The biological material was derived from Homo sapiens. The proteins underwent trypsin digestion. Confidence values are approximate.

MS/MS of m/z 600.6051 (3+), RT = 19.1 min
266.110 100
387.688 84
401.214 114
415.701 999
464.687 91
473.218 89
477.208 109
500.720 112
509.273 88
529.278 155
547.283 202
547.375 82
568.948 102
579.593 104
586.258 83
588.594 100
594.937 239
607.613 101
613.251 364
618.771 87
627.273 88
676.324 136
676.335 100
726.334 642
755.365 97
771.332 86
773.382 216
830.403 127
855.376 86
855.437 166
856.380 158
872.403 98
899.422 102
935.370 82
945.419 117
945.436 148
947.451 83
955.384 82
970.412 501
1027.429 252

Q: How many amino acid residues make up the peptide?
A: 14 residues in total.

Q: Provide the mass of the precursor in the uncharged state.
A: The value is 1798.793 Da, the product of (m/z − 1.00728) and 3.

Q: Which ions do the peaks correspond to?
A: 547.283 [y4], 676.324 [y5], 773.382 [y6], 830.403 [y7], 415.701 [y7++], 945.419 [y8], 473.218 [y8++], 613.251 [b4], 726.334 [b5], 855.376 [b6], 970.412 [b7], 1027.429 [b8], 627.273 [b10++], 401.214 [y3-NH3], 529.278 [y4-H2O], 755.365 [y6-H2O], 594.937 [precursor-NH3+++]

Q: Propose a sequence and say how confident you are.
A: {"NRY[Phospho]VLEDGPEEDRK": "99%"}

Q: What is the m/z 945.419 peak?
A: The peak at m/z 945.419 is y8: the last 8 residues (DGPEEDRK), charge 1+.